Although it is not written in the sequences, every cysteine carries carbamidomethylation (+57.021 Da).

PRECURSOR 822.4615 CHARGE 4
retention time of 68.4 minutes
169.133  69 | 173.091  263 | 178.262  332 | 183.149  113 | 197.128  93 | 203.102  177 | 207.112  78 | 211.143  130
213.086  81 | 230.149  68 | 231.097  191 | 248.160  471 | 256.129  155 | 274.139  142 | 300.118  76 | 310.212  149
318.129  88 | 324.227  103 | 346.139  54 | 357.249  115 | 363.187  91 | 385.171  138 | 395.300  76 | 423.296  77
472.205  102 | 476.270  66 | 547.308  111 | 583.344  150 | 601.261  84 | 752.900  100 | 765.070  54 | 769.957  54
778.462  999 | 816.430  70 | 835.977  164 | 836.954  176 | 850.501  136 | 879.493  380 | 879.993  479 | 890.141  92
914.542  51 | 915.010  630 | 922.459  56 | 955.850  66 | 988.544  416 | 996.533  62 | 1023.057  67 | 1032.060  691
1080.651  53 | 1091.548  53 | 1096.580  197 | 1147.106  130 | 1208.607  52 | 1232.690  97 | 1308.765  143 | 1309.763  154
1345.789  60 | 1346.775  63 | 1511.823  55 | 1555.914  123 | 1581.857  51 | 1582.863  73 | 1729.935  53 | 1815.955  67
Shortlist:
- VPIIPVPLKDQDSLVPAPAKDQDPAVPEPLK, probability 0.90
Modifications: none
Chemical formula: C151H248N36O45
Mass error: -1.7 ppm
Share of listed intensity explained: 13%
Backbone bonds with an ion: 10 of 30
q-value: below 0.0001
Source protein: Microtubule associated protein 6 (MAP6, A0A8I5NZJ8)
Residues: 729-759
Observed mass: 3285.817 Da
Annotation: y16^2 at 836.954; y5 at 583.344; b3 at 310.212; y8 at 850.501; y3 at 357.249; y14^2 at 752.900; b2 at 197.128; y25^3 at 890.141; b4 at 423.296; a4 at 395.300; a2 at 169.133; y11 at 1208.607
Probably mixed in: TATESFASDPILYRPVAVALDTK [z=3] - b2 at 173.091; y2 at 248.160; b3 at 274.139; y3 at 363.187; y4 at 476.270; y5 at 547.308; y11 at 1232.690; y14 at 1555.914

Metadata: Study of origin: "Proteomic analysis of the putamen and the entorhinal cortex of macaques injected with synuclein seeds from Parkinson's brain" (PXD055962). Experimental condition: organism: Papio (baboon). Protease for the digest: trypsin. How were the spectra acquired? On Orbitrap Fusion Lumos, using HCD.